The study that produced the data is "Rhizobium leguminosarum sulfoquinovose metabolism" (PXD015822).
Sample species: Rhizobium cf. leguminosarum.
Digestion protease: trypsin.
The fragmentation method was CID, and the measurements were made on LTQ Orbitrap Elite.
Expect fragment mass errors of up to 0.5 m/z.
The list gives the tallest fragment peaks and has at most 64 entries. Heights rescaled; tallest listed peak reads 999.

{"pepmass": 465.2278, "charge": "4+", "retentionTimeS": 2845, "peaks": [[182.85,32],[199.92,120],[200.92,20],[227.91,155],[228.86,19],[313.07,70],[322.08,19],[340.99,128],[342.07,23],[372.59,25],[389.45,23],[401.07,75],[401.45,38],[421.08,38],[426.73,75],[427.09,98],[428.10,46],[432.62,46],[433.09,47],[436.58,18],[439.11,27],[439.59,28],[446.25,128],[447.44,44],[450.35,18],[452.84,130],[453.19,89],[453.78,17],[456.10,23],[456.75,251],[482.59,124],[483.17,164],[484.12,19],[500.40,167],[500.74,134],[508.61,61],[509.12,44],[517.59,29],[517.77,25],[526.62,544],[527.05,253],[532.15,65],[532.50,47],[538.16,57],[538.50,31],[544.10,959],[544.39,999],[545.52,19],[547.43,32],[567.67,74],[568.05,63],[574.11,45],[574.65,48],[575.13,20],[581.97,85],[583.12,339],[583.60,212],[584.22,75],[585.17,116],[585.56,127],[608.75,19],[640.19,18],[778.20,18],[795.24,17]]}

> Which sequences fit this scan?
1. NLMDHIAVYGPDNDKR (98%)

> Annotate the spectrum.
y8++ at 483.17; y13+++ at 500.74; y14+++ at 544.39; y15+++ at 581.97; b2+ at 227.91; a4+ at 446.25

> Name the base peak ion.
It is y14+++ at m/z 544.39: the last 14 residues (MDHIAVYGPDNDKR), charge 3+.

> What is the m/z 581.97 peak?
The ion observed at m/z 581.97 is y15+++. It represents the last 15 residues (LMDHIAVYGPDNDKR), charge 3+.